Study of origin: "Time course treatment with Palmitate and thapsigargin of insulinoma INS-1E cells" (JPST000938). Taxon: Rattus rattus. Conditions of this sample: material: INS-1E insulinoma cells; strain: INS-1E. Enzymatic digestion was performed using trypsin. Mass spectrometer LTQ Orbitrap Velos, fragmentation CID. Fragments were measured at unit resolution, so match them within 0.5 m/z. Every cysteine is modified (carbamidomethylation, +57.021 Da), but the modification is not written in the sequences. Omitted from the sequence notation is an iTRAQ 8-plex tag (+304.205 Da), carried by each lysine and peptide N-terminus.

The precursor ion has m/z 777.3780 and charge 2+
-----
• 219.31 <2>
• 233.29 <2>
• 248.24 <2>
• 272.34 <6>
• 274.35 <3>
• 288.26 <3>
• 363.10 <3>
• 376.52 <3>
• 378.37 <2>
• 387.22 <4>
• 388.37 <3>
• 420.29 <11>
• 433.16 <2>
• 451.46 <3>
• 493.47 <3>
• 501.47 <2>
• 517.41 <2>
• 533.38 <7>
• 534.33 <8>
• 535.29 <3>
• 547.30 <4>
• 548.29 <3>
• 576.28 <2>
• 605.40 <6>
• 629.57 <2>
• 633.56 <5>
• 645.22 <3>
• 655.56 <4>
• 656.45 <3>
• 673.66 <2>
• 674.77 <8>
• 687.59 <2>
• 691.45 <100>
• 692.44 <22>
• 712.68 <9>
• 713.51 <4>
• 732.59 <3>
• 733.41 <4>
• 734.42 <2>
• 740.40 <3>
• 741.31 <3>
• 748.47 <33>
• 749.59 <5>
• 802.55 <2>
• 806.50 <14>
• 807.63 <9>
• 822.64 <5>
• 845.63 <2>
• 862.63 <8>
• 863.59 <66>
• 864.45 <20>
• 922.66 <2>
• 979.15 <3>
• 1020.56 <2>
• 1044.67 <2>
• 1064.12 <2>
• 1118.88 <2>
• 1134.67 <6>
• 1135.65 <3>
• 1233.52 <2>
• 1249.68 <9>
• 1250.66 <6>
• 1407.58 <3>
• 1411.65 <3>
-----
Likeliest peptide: DNVDDPTGNFR 0.99
Share of listed intensity explained: 68%; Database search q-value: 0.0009; Observed mass: 1552.741 Da; Order not shown by the fragments: P6-T7, G8-R11
Identified fragments: 691.45 -> y6; 863.59 -> b5; 748.47 -> b4; 692.44 -> y6 13C; 864.45 -> b5 13C; 806.50 -> y7; 420.29 -> b1; 807.63 -> y7 13C; 534.33 -> b2; 605.40 -> a3; 1134.67 -> y10; 633.56 -> b3; 749.59 -> b4 13C; 1135.65 -> y10 13C; 493.47 -> y4; 535.29 -> b2 13C; 1044.67 -> b7-NH3; 517.41 -> b2-NH3; 845.63 -> b5-H2O